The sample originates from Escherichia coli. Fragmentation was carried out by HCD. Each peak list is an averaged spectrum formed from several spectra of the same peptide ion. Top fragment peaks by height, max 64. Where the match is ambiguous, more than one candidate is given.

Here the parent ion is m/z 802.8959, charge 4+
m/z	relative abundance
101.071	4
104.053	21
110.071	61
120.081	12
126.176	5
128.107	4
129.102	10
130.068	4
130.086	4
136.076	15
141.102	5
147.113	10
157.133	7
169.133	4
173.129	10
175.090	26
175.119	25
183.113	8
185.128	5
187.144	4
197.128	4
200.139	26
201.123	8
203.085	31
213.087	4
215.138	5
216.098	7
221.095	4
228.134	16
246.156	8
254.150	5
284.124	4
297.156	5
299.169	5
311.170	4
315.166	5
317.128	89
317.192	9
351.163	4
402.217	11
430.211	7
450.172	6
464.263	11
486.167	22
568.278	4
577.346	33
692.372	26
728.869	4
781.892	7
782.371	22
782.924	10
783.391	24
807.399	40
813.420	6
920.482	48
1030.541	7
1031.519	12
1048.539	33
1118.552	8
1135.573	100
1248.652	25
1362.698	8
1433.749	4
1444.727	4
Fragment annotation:
m/z 1135.573: y(10)
m/z 920.482: y(8)
m/z 807.399: y(7)
m/z 1048.539: y(9)
m/z 577.346: y(5)
m/z 200.139: internal NL-CO
m/z 692.372: y(6)
m/z 175.119: y(1)
m/z 1248.652: y(11)
m/z 782.371: y(14)-NH3++
m/z 104.053: immonium M
m/z 228.134: internal NL
m/z 120.081: immonium F
m/z 1031.519: y(9)-NH3
m/z 464.263: y(4)
m/z 173.129: internal LS-CO
m/z 317.192: y(3)
m/z 201.123: internal LS
m/z 1118.552: y(10)-NH3
m/z 1362.698: y(12)
m/z 183.113: internal LS-H2O
m/z 246.156: y(2)
m/z 216.098: internal SQ
m/z 299.169: internal ANL
m/z 315.166: internal NLS
m/z 297.156: internal NLS-H2O
m/z 197.128: b(2)
m/z 169.133: a(2)
m/z 101.071: immonium Q
m/z 1433.749: y(13)
Likeliest peptide: PVLPAEFNAEGDVAAFM(+15.99)ANLSQLDDLFAAR (good)
Modified residues: oxidation on M17 | Molecular formula: C143H218N36O46S | Calculated mass: 3207.5547 Da | Matched intensity: 56% | From protein: Bifunctional aspartokinase/homoserine dehydrogenase 1 (thrA, P00561) | Location: 703-732 | Stretches of unproven order: P1-V2, L3-M17